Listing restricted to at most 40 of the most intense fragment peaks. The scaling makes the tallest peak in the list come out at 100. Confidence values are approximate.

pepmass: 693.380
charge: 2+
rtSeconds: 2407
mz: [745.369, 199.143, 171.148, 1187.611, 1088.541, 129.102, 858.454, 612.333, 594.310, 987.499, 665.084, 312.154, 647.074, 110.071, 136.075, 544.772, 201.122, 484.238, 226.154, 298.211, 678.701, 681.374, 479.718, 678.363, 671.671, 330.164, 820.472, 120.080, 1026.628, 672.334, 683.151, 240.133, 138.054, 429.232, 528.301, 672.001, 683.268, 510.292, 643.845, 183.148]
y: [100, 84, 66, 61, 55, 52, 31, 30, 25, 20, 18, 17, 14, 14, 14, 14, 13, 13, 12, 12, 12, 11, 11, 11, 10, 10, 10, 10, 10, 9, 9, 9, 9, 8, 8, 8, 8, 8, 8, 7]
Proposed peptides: {"VVVTEIPKEEKD": "99%"}
Explained intensity: 70%; Taxon: Homo sapiens; Residues the ladder does not order: P7-D12
Fragment assignments:
| m/z | ion |
|---|---|
| 745.369 | y6 |
| 199.143 | b2 |
| 171.148 | a2 |
| 1187.611 | y10 |
| 1088.541 | y9 |
| 858.454 | y7 |
| 612.333 | internal PKEEK |
| 594.310 | y10^2 |
| 987.499 | y8 |
| 312.154 | internal VTE-H2O |
| 544.772 | y9^2 |
| 201.122 | internal VT |
| 484.238 | internal PKEE |
| 226.154 | internal PK |
| 298.211 | b3 |
| 330.164 | internal VTE |
| 429.232 | internal VVTE |
| 528.301 | b5 |
| 510.292 | b5-H2O |
| 643.845 | y11^2 |

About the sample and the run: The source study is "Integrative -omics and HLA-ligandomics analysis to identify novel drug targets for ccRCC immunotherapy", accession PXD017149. The specimen is from Homo sapiens. HLA class I (W6/32) and class II (Tü39, L243) peptide complexes immunoaffinity purified from tissue; peptides analysed by reversed-phase nanoLC-MS/MS on LTQ Orbitrap, five technical replicates per sample; Proteome Discoverer search, unspecific cleavage, 5% FDR. The sample: material: tumor tissue; clinical group: clear cell renal cell carcinoma; extract: HLA class II peptides (Tü39 and L243 immunoprecipitation). Digestion protocol: none (no protease). The measurements used LTQ Orbitrap as the mass spectrometer and HCD for fragmentation.